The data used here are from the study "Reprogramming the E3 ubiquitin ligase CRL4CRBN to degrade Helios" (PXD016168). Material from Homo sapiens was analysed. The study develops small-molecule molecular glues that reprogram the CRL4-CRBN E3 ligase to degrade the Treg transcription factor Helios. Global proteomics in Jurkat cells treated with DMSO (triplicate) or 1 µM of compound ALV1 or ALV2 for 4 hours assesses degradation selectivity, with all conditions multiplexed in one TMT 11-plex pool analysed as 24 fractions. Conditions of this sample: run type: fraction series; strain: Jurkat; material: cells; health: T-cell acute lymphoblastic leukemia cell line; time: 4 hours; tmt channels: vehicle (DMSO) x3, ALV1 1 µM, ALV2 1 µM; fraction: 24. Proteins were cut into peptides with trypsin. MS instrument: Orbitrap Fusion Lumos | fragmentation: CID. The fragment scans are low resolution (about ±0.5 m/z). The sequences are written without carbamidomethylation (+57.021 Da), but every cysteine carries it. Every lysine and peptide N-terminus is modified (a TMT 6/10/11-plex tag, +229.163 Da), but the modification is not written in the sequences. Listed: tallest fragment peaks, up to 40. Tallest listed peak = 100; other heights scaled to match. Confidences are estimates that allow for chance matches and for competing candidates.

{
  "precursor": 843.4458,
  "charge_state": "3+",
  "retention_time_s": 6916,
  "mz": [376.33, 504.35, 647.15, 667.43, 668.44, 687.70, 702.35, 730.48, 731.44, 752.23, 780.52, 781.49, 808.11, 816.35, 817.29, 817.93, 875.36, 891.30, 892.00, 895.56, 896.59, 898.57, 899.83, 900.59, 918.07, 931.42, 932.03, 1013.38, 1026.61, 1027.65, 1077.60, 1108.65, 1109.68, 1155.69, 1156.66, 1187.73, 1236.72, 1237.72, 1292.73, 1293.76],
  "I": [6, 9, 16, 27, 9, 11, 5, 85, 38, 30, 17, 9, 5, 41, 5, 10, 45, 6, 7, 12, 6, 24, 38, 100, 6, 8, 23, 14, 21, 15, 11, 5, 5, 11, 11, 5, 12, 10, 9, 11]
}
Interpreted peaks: 376.33 (y1 +K), 504.35 (y2 +Q), 667.43 (y3 +Y), 780.52 (y4 +I), 895.56 (y5 +D), 1026.61 (y6 +M), 1155.69 (y7 +Q(deam)), 1292.73 (y8 +H), 647.15 (y8^2), 816.35 (y11^2 +PLQ), 899.83 (y13^2 +PA), 730.48 (b5), 898.57 (b7 +PA), 1108.65 (b9 +PL), 1236.72 (b10 +Q), 687.70 (b11^2 +H), 752.23 (b12^2 +Q(deam)), 875.36 (b14^2 +MD), 931.42 (b15^2 +I), 1013.38 (b16^2 +Y), 668.44 (y3 isotope), 731.44 (b5 isotope), 781.49 (y4 isotope), 896.59 (y5 isotope), 1027.65 (y6 isotope), 1237.72 (b10 isotope)
Peptide call: LGQSDPAPLQHQ(deam)MDIYQK
How sure: high
From protein: Transketolase (TKT, P29401)
Protein positions: 187-204
Precursor neutral mass: 2527.316 Da